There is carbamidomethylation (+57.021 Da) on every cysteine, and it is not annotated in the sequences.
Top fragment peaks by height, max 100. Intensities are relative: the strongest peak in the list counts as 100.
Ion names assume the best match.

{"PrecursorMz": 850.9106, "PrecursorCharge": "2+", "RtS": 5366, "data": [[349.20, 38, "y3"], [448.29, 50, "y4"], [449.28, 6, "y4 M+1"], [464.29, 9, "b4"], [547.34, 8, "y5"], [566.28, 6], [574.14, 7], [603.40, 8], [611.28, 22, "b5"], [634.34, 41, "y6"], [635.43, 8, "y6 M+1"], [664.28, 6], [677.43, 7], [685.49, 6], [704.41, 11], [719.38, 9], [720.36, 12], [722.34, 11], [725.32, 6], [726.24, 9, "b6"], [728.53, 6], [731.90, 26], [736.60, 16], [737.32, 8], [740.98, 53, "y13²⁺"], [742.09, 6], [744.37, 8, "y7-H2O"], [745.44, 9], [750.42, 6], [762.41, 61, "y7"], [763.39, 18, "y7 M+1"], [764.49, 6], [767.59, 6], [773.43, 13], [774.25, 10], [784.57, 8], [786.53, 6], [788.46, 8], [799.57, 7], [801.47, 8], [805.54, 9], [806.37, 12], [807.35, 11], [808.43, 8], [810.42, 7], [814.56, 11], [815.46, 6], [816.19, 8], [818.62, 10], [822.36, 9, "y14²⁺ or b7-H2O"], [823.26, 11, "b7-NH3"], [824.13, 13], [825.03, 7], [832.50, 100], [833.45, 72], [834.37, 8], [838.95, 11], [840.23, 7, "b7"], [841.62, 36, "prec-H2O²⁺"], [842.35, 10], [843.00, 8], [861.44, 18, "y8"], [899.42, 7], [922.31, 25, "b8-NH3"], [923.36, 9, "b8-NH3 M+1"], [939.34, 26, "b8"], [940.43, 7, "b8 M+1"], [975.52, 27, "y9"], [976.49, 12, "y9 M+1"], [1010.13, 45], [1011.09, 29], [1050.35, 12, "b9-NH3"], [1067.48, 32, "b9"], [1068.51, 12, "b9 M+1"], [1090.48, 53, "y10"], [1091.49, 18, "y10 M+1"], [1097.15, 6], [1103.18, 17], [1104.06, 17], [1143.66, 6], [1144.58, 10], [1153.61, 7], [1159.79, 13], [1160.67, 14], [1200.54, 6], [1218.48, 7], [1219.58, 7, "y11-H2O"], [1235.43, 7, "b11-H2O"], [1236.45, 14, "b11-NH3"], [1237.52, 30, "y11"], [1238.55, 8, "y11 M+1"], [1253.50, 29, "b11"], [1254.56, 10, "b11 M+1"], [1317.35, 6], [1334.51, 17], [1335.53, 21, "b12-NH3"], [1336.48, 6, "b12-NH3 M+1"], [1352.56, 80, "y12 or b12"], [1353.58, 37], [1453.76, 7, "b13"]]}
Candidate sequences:
  GYQDFDNVQSVVTTK | 99%
Formula: C74H113N19O27 | Calculated mass: 1699.8053 Da | Error: +0.8 ppm | Backbone bonds with an ion: 11 of 14 | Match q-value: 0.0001 | Neutral mass: 1699.807 Da | Residues whose order the peaks leave open: G1-Y2, Q3-D4, T14-K15

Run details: Taxonomy: Magallana gigas. Recorded for this sample: material: gill mitochondria; extract: phosphoprotein-enriched mitochondrial proteins. Peptides were generated by digestion with trypsin. Which fragmentation method? CID. The fragment scans are low resolution (about ±0.5 m/z).